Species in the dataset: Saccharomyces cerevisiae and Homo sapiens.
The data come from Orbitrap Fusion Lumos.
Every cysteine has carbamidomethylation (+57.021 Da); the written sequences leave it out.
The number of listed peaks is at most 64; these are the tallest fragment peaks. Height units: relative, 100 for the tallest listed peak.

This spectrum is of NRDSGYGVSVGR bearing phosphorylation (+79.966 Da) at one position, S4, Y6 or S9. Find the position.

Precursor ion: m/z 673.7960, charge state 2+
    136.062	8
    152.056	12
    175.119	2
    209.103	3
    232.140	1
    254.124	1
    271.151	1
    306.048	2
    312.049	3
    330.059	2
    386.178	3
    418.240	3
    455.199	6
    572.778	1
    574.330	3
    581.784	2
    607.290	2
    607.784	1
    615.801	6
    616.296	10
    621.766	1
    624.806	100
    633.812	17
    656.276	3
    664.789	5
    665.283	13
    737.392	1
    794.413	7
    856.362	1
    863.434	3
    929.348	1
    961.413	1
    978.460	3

The site of modification is S4; the peptide is NRDS(+79.97)GYGVSVGR. It is S4, and not Y6, that fits y7 at 737.392 and y8 at 794.413. The ion evidence from y4 at 418.240, y6 at 574.330 and y8 at 794.413 matches a modified S4 and not a modification on S9.

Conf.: 0.99
Peak annotations: 175.119 y1; 232.140 y2; 254.124 b2-NH3; 271.151 b2; 386.178 b3; 418.240 y4; 455.199 b4-H3PO4; 574.330 y6; 624.806 parent-H3PO4^2; 664.789 parent-H2O^2; 665.283 parent-NH3^2; 737.392 y7; 794.413 y8; 863.434 y9-H3PO4; 929.348 b8; 961.413 y9; 978.460 y10-H3PO4